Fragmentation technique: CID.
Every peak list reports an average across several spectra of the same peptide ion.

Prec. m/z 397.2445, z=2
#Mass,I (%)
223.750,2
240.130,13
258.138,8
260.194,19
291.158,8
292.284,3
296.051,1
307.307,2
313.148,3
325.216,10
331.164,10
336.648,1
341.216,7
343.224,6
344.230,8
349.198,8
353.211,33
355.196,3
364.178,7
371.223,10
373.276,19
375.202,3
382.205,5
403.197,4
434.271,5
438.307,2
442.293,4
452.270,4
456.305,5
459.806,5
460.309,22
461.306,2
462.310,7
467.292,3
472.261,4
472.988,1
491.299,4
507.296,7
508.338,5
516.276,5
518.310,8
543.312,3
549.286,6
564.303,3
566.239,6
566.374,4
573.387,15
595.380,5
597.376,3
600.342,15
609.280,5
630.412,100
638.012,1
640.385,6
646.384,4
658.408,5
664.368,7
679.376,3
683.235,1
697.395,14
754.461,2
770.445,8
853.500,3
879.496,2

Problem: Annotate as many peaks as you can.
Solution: y2 +LK (260.194), y3 +L (373.276), y4 +S (460.309), y5 +L (573.387), y6 +G (630.412), y4-H2O (442.293), b4-H2O (403.197), b5-H2O (516.276), int GLS-H2O (240.130), int GLS (258.138), int GLSL (371.223), y4 13C (461.306)

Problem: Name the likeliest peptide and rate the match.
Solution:
- YGLSLLK: almost certain

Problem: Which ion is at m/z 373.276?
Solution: The peak at m/z 373.276 is the ion y3, which here means the last 3 residues (LLK), charge 1+.